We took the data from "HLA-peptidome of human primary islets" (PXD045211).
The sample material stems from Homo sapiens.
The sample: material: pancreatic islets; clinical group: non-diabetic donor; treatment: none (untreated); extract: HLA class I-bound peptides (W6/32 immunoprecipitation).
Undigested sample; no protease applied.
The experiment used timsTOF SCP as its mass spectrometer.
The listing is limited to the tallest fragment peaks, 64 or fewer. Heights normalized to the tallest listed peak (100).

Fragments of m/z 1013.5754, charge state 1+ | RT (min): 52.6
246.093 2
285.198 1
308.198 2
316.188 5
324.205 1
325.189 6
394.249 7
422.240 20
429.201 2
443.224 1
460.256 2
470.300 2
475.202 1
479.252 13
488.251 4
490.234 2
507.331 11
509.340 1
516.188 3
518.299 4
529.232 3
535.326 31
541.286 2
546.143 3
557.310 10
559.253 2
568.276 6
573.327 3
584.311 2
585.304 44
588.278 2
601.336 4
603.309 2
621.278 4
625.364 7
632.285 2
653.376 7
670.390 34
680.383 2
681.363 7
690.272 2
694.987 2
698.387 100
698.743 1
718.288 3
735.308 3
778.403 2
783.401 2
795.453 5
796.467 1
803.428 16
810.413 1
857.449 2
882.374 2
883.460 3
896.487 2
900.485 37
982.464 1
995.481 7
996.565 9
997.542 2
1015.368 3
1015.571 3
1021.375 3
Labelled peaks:
316.19: y3
479.25: y4
803.43: y7
900.49: y8
308.20: b3
422.24: b4
535.33: b5
698.39: b6
896.49: b8
883.46: y8-NH3
518.30: b5-NH3
680.38: b6-H2O
681.36: b6-NH3
394.25: a4
507.33: a5
670.39: a6
325.19: int PNL
488.25: int PNLY
585.30: int PPNLY
Sequences that fit:
1. LPPNLYPTV, probability 99%
Modifications: none; Molecular formula: C49H76N10O13; Calculated monoisotopic mass: 1012.5593 Da; Cleavages seen: 7 of 8; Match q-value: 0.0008; Source protein: Ran-binding protein 9 (RANBP9, Q96S59); Residues: 308-316; Taxon: Homo sapiens